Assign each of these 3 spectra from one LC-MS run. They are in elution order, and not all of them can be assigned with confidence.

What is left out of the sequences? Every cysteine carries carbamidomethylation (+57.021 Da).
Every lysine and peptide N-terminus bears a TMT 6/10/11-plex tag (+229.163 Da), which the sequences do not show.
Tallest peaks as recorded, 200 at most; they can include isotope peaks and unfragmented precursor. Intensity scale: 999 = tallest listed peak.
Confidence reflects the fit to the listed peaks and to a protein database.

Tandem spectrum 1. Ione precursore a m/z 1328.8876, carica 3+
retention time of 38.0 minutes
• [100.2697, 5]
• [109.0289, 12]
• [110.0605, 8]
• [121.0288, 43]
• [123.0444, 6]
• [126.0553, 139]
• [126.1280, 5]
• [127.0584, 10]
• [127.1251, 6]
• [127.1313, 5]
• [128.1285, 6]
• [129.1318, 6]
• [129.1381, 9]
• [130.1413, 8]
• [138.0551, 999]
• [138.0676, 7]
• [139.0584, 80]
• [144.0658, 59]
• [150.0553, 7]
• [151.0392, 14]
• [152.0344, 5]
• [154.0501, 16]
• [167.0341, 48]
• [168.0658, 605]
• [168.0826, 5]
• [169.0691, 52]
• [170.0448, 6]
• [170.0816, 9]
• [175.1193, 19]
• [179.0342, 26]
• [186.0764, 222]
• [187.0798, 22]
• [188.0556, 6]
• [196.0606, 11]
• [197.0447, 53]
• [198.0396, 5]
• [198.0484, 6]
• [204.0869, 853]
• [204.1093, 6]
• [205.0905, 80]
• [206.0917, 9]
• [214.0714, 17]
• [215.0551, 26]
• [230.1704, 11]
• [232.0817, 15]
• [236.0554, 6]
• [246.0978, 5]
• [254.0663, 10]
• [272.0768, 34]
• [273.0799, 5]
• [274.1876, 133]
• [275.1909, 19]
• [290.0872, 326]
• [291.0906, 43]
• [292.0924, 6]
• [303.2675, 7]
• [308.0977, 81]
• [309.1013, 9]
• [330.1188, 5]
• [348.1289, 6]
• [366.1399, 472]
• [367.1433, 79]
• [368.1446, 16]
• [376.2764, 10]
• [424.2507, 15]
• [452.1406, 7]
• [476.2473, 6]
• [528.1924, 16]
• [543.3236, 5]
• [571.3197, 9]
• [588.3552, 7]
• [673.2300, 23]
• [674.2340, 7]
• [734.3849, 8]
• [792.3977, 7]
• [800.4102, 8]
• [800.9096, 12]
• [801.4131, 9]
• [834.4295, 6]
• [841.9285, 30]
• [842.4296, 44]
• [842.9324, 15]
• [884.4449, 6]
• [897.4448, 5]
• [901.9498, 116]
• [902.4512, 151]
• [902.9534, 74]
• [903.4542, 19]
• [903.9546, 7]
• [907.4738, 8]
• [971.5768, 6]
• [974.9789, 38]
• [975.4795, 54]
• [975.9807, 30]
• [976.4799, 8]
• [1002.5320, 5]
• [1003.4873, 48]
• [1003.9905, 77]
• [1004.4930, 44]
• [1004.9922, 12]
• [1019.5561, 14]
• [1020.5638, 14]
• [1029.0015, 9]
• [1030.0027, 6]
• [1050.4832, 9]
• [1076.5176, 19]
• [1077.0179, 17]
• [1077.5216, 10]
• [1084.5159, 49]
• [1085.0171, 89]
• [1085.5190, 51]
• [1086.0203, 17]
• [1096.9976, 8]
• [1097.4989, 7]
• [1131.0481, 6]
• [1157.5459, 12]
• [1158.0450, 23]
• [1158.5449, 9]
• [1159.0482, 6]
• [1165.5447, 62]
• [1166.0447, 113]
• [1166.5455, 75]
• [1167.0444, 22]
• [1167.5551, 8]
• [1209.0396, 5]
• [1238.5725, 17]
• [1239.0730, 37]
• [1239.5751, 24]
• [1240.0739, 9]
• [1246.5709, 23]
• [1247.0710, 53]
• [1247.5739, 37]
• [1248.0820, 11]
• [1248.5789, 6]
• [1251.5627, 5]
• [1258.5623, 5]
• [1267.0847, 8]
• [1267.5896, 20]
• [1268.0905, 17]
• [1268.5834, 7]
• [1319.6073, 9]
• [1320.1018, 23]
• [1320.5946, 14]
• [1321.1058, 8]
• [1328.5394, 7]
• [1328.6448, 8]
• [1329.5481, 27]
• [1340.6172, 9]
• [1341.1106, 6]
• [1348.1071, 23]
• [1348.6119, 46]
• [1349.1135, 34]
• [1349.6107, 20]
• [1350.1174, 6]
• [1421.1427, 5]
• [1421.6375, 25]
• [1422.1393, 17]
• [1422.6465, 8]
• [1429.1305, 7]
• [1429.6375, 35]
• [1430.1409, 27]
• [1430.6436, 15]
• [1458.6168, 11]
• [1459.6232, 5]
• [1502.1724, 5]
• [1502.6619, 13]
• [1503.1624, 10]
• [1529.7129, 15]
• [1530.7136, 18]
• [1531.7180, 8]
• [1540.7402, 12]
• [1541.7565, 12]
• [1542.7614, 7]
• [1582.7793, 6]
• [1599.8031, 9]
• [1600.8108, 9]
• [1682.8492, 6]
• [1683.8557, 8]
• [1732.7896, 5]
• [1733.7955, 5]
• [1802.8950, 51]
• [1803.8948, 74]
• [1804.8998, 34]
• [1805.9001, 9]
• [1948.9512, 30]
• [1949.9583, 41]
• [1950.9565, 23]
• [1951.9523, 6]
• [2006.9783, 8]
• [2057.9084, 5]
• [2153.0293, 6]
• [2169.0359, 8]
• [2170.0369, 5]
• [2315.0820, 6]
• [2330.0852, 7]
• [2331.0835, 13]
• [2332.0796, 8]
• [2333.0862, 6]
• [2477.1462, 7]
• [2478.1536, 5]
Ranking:
* GHFYYN[Glycan:HexNAc4Hex5Fuc1NeuGc2]ISDVR with an M+2 precursor - 90%
Bond coverage: 3 of 10
What each peak is:
mz,ion
138.0551,HexNAc fragment oxonium
204.0869,HexNAc oxonium
168.0658,HexNAc-2H2O oxonium
366.1399,HexHexNAc oxonium
290.0872,NeuGc-H2O oxonium
186.0764,HexNAc-H2O oxonium
902.4512,Y1^2+ iso1
274.1876,y2
901.9498,Y1^2+
1166.0447,Y4^2+ iso1
1085.0171,Y3^2+ iso1
308.0977,NeuGc oxonium
139.0584,HexNAc fragment oxonium iso1
205.0905,HexNAc oxonium iso1
367.1433,HexHexNAc oxonium iso1
1003.9905,Y2^2+ iso1
1166.5455,Y4^2+ iso2
902.9534,Y1^2+ iso2
1803.8948,Y1 iso1
1165.5447,Y4^2+
144.0658,HexNAc fragment oxonium
975.4795,Y1+Fuc^2+ iso1
1247.0710,Y5^2+ iso1
169.0691,HexNAc-2H2O oxonium iso1
1085.5190,Y3^2+ iso2
1802.8950,Y1
1084.5159,Y3^2+
1003.4873,Y2^2+
1004.4930,Y2^2+ iso2
291.0906,NeuGc-H2O oxonium iso1
1949.9583,Y1+Fuc iso1
974.9789,Y1+Fuc^2+
1247.5739,Y5^2+ iso2
1804.8998,Y1 iso2
975.9807,Y1+Fuc^2+ iso2
1948.9512,Y1+Fuc
1950.9565,Y1+Fuc iso2
1246.5709,Y5^2+
1167.0444,Y4^2+ iso3
187.0798,HexNAc-H2O oxonium iso1
903.4542,Y1^2+ iso3
1076.5176,Y2+Fuc^2+
175.1193,y1
275.1909,y2 iso1
1077.0179,Y2+Fuc^2+ iso1
1086.0203,Y3^2+ iso3
528.1924,Hex2HexNAc oxonium
368.1446,HexHexNAc oxonium iso2
424.2507,b2
1004.9922,Y2^2+ iso3
1248.0820,Y5^2+ iso3
230.1704,tag ion
1077.5216,Y2+Fuc^2+ iso2
1805.9001,Y1 iso3
129.1381,tag reporter
309.1013,NeuGc oxonium iso1
206.0917,HexNAc oxonium iso2
130.1413,tag reporter
976.4799,Y1+Fuc^2+ iso3
127.1251,tag reporter
129.1318,tag reporter
1951.9523,Y1+Fuc iso3
128.1285,tag reporter
292.0924,NeuGc-H2O oxonium iso2
126.1280,tag reporter
127.1313,tag reporter

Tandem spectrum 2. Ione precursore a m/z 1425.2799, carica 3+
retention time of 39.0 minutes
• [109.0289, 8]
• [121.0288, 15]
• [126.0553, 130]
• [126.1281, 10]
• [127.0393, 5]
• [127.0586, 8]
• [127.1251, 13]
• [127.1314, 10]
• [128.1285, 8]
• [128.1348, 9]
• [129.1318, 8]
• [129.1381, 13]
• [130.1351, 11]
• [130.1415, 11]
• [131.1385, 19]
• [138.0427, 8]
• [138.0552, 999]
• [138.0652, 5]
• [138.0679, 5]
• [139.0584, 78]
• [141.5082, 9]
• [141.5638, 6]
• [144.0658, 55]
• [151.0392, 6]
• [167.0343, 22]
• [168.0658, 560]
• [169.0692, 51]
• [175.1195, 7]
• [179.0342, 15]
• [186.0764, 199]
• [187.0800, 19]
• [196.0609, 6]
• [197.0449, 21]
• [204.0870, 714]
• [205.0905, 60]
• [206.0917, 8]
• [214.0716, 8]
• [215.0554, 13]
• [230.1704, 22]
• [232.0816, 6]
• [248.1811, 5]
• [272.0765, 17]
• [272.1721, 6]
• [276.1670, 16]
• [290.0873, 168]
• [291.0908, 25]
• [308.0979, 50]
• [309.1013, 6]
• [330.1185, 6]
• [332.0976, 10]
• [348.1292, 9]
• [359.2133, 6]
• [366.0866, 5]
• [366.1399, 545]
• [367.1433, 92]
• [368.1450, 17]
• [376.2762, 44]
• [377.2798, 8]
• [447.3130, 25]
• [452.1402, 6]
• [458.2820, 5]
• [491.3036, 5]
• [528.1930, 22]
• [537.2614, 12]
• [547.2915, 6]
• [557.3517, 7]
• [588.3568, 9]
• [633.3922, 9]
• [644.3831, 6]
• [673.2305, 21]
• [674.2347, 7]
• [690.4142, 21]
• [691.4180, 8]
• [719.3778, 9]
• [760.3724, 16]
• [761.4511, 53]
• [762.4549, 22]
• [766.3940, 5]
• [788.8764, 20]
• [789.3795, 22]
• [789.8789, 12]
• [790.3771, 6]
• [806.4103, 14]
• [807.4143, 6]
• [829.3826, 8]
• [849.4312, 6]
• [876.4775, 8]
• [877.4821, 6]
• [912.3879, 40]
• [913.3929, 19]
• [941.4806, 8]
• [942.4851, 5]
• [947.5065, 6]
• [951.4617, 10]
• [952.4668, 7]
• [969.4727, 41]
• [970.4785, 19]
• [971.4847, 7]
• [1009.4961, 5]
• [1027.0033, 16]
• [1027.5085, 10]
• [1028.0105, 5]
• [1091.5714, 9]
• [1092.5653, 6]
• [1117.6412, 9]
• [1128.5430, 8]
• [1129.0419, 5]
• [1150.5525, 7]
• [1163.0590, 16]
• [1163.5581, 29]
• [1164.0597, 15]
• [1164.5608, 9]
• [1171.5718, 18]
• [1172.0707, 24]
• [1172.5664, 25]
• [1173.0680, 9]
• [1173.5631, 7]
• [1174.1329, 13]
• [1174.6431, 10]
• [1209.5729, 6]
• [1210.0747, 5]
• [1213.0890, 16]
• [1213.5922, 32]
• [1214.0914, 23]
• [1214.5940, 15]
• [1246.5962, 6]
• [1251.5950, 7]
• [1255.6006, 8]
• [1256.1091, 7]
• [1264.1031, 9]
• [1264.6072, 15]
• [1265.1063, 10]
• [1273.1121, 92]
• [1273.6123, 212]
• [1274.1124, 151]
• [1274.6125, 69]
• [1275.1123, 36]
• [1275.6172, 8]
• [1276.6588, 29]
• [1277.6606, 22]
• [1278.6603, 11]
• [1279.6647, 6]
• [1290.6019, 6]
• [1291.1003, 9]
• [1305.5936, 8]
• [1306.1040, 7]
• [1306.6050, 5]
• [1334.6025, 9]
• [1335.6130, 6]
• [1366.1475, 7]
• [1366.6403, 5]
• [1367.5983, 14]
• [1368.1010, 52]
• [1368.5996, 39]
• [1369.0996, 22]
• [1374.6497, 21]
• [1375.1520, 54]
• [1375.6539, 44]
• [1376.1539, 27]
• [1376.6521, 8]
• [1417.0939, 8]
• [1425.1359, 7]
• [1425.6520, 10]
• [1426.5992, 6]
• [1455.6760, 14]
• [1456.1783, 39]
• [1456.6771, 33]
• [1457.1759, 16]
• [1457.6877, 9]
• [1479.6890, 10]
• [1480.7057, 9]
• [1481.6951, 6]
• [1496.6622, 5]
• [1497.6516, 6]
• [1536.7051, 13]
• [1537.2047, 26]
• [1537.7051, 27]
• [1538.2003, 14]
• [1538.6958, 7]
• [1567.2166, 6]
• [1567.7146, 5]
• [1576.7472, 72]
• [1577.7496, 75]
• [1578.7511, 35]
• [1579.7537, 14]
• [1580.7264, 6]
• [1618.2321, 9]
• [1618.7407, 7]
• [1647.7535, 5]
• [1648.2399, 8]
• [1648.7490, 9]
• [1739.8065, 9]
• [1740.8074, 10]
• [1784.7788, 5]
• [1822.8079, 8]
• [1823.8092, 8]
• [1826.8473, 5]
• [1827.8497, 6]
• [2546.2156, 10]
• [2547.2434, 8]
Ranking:
* N[Glycan:HexNAc4Hex5NeuGc1]ATSYPPMCSQDAGWAK with an M+2 precursor - 90%
Bond coverage: 6 of 16
What each peak is:
mz,ion
138.0552,HexNAc fragment oxonium
204.0870,HexNAc oxonium
168.0658,HexNAc-2H2O oxonium
366.1399,HexHexNAc oxonium
1273.6123,Y1^2+ iso1
186.0764,HexNAc-H2O oxonium
290.0873,NeuGc-H2O oxonium
1274.1124,Y1^2+ iso2
1273.1121,Y1^2+
367.1433,HexHexNAc oxonium iso1
139.0584,HexNAc fragment oxonium iso1
1577.7496,y12 iso1
1576.7472,y12
1274.6125,Y1^2+ iso3
205.0905,HexNAc oxonium iso1
144.0658,HexNAc fragment oxonium
1375.1520,Y2^2+ iso1
761.4511,y5
169.0692,HexNAc-2H2O oxonium iso1
308.0979,NeuGc oxonium
1375.6539,Y2^2+ iso2
376.2762,y1
1456.1783,Y3^2+ iso1
1578.7511,y12 iso2
1456.6771,Y3^2+ iso2
1376.1539,Y2^2+ iso3
1537.7051,Y4^2+ iso2
1537.2047,Y4^2+ iso1
1172.5664,Y0^2+ iso2
447.3130,y2
291.0908,NeuGc-H2O oxonium iso1
1172.0707,Y0^2+ iso1
230.1704,tag ion
528.1930,Hex2HexNAc oxonium
762.4549,y5 iso1
789.3795,y12^2+ iso1
1374.6497,Y2^2+
690.4142,y4
788.8764,y12^2+
187.0800,HexNAc-H2O oxonium iso1
131.1385,tag reporter
1171.5718,Y0^2+
368.1450,HexHexNAc oxonium iso2
1457.1759,Y3^2+ iso3
1579.7537,y12 iso3
1538.2003,Y4^2+ iso3
1455.6760,Y3^2+
1536.7051,Y4^2+
129.1381,tag reporter
127.1251,tag reporter
789.8789,y12^2+ iso2
130.1351,tag reporter
130.1415,tag reporter
1479.6890,y11
126.1281,tag reporter
127.1314,tag reporter
1173.0680,Y0^2+ iso3
128.1348,tag reporter
128.1285,tag reporter
377.2798,y1 iso1
206.0917,HexNAc oxonium iso2
129.1318,tag reporter
691.4180,y4 iso1
309.1013,NeuGc oxonium iso1
790.3771,y12^2+ iso3

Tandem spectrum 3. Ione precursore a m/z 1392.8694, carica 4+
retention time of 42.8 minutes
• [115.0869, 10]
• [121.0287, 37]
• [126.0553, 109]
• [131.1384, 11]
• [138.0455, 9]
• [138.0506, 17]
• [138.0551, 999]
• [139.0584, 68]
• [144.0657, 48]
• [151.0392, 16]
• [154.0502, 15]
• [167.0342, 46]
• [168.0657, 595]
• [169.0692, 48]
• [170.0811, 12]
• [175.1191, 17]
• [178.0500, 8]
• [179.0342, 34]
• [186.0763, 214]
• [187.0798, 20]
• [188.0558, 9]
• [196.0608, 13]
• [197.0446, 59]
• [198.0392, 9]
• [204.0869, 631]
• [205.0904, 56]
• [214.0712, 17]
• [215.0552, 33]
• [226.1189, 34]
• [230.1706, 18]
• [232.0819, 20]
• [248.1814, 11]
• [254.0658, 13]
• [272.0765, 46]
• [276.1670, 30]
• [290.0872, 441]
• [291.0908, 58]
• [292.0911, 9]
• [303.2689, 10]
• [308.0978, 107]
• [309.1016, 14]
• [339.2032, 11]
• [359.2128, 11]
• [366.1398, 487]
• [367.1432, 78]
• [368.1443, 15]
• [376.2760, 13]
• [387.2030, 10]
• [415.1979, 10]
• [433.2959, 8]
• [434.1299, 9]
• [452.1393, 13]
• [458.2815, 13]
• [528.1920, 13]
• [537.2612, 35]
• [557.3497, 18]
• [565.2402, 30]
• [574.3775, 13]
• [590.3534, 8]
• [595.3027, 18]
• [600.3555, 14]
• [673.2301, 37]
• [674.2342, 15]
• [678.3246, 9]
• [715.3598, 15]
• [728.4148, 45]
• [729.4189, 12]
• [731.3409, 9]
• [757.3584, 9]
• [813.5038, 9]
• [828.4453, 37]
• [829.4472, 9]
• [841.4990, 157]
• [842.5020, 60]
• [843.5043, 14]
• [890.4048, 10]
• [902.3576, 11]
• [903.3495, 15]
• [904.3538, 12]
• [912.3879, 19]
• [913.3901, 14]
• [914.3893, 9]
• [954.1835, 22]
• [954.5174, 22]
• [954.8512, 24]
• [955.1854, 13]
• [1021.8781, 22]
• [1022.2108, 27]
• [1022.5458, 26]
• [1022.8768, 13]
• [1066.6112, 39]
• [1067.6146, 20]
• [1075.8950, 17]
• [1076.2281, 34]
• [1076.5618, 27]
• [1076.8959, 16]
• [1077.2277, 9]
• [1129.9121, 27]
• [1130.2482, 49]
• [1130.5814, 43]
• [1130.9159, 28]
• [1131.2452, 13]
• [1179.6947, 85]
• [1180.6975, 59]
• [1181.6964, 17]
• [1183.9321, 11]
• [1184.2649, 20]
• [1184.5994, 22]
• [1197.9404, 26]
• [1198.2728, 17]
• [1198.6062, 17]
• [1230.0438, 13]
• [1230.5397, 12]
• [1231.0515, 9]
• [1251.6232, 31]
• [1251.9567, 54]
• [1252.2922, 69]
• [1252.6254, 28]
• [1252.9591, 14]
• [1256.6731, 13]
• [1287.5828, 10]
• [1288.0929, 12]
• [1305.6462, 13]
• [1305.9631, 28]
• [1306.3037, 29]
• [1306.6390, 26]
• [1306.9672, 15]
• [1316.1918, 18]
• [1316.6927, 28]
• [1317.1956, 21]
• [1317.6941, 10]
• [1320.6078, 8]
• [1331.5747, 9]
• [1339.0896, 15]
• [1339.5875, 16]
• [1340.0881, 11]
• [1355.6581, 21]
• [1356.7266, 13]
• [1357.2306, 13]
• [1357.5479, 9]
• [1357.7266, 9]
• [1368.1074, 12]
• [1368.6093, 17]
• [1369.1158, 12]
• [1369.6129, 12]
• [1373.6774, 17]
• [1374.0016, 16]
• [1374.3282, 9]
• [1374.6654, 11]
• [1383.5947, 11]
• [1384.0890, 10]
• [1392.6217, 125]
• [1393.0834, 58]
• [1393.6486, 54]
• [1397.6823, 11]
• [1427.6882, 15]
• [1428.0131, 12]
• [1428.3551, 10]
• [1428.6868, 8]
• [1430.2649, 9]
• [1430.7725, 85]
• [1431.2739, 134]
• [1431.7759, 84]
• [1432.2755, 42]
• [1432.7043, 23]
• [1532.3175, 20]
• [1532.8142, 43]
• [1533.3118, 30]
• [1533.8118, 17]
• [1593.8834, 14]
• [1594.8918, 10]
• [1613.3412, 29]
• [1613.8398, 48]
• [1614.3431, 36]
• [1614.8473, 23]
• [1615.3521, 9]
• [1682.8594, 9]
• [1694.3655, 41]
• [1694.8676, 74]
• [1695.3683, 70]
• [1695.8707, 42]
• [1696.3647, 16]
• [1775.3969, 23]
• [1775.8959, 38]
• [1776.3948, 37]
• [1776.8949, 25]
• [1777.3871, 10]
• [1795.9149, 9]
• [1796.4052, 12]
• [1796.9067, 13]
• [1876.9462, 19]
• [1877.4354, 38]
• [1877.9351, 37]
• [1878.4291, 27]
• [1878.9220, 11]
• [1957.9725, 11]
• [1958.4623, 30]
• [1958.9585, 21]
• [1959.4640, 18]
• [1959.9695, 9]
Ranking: no peptide assigned

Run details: The sample originates from Mus musculus. Plasma from pre-diabetic NOD mice (a type 1 diabetes model) was profiled as whole depleted plasma and as plasma-derived extracellular vesicle fractions. The aim was to test whether parallel analysis increases proteome depth and helps find tissue-enriched proteins. Recorded for this sample: strain: NOD; fraction: HiRIEF fraction 02. The proteins were cleaved with trypsin. Fragmentation: HCD; instrument: Q Exactive HF.